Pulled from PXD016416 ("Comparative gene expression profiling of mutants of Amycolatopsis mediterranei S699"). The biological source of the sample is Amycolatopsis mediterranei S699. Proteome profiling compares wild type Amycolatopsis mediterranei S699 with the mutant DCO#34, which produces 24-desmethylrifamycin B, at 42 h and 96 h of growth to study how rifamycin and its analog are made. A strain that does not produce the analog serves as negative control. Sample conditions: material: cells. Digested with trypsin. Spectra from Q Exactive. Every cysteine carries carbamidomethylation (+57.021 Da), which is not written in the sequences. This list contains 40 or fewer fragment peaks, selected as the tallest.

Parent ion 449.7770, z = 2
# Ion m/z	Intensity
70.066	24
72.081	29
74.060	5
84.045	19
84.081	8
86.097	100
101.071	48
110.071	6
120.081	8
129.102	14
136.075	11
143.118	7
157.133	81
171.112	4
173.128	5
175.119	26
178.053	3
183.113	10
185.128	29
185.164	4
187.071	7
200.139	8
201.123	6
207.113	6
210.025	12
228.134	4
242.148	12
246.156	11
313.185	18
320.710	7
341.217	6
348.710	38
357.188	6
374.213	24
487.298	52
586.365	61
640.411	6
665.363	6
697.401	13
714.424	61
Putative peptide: ALQVLQAR (99%)
Error: -0.2 ppm
Backbone bonds with an ion: 6 of 7
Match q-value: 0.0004
Protein: Peptide chain release factor 1 (prfA, A0A9R0UD41)
Position in protein: 268-275
Neutral mass: 897.539 Da
Order not shown by the fragments: A1-L2
Interpreted peaks:
* 72.081 = imm V
* 84.045 = imm Q-NH3
* 86.097 = imm L/I
* 101.071 = imm Q
* 157.133 = a2
* 175.119 = y1
* 185.128 = b2
* 200.139 = int QV-CO
* 228.134 = int QV
* 242.148 = int LQ
* 246.156 = y2
* 313.185 = b3
* 341.217 = int LQV
* 357.188 = y3-NH3
* 374.213 = y3
* 487.298 = y4
* 586.365 = y5
* 697.401 = y6-NH3
* 714.424 = y6